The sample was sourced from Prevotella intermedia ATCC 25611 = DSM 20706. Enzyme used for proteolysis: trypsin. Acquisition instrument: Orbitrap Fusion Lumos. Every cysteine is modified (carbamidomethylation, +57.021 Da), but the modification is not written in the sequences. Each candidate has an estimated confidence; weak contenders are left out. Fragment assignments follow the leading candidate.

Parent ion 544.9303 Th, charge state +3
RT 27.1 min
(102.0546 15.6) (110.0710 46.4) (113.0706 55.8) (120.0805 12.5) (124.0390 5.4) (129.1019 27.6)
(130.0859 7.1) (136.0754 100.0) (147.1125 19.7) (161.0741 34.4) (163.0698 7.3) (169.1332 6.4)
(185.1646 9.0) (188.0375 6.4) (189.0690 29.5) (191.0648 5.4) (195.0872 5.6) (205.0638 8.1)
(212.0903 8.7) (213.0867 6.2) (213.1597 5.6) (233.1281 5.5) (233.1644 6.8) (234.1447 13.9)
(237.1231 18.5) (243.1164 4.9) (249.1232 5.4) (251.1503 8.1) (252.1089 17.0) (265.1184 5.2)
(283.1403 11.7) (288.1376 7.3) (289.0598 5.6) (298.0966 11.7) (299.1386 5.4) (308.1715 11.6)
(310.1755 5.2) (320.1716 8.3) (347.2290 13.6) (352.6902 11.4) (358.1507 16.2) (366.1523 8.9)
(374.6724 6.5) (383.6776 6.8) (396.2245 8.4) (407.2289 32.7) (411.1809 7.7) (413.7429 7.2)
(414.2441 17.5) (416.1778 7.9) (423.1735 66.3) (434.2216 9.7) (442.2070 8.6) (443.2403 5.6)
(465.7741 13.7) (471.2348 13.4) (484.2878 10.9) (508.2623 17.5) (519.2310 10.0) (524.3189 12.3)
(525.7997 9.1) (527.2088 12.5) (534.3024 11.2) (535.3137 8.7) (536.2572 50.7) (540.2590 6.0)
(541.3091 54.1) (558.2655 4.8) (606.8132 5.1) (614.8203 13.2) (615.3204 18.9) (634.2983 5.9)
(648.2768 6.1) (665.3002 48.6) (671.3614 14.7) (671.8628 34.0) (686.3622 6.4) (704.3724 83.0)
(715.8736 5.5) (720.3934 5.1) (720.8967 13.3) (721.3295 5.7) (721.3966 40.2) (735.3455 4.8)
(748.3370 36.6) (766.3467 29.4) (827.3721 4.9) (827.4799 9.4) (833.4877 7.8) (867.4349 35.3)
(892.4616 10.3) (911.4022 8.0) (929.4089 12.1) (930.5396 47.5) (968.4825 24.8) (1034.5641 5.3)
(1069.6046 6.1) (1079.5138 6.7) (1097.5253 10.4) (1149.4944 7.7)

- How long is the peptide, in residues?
  Residues: 14.

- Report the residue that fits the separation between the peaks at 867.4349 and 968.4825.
  The distance between the peaks is 101.0476, which fits the residue mass of threonine (T), 101.0477.

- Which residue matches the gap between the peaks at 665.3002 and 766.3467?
  gap=101.0465; residue=threonine (T); residue mass=101.0477

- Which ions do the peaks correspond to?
  102.0546  E immonium
110.0710  H immonium
129.1019  y1-H2O
130.0859  y1-NH3
136.0754  Y immonium
147.1125  y1
195.0872  int. GH
212.0903  b4²⁺
234.1447  y2
237.1231  int. TY-CO
251.1503  int. HL
252.1089  b2
265.1184  int. TY
308.1715  int. GHL
347.2290  y3
352.6902  y6²⁺
358.1507  int. YGH
366.1523  b3
374.6724  b7-H2O²⁺
383.6776  b7²⁺
423.1735  b4
434.2216  y7²⁺
471.2348  int. YGHL
484.2878  y4
508.2623  a5
519.2310  b5-NH3
536.2572  b5
540.2590  y9-H2O²⁺
541.3091  y5
648.2768  b6-NH3
665.3002  b6
686.3622  y6-H2O
704.3724  y6
748.3370  b7-H2O
766.3467  b7
867.4349  y7
911.4022  b8-H2O
929.4089  b8
968.4825  y8
1079.5138  y9-H2O
1097.5253  y9
1149.4944  b10

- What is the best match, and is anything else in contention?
  HNNGLETYYGHLSK [0.99]

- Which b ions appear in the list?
  b2, b3, b4, b5, b6, b7, b8 and b10.

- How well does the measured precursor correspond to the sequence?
  m/z (calc) = 544.9303; error = -0.1 ppm.